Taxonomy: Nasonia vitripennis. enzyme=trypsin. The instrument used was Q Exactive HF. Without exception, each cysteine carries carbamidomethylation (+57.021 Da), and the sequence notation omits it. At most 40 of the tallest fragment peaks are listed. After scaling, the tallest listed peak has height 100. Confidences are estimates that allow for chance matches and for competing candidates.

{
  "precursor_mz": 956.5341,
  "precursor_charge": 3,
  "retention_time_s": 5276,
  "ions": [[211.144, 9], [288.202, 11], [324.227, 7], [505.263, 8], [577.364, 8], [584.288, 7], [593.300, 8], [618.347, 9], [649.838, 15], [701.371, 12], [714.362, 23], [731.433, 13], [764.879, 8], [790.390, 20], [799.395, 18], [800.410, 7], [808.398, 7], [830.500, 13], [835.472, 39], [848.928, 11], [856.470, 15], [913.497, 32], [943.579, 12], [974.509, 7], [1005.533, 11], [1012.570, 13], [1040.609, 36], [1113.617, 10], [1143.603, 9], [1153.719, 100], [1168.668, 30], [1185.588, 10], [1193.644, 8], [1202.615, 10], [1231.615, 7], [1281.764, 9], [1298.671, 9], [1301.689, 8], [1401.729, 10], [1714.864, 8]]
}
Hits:
1. KAVVDHVSDSFLETSVPLLVLIDAATK	very likely, 90%
PTMs: none | Elemental formula: C130H215N31O41 | Monoisotopic mass: 2866.5692 Da | Backbone bonds with an ion: 11 of 26 | Observed mass: 2866.580 Da | Order not fixed by the main ion series: K1-F11, P17-L18, D23-K27
Identified fragments: 505.263 y5, 618.347 y6, 731.433 y7, 830.500 y8, 943.579 y9, 1153.719 y11, 577.364 y11 2+, 1185.588 b11, 593.300 b11 2+, 1298.671 b12, 649.838 b12 2+, 714.362 b13 2+, 764.879 b14 2+, 808.398 b15 2+, 1714.864 b16, 584.288 b11-H2O 2+, 799.395 b15-H2O 2+, 848.928 b16-H2O 2+, 211.144 internal PL, 324.227 internal PLL
Likely also present: ILNGELDHLPEVAFYM(+15.99)VGPIEEVAAK, 3+, precursor 957.49. Ions: 913.497 y9, 1005.533 b9, 1012.570 y10, 1401.729 b13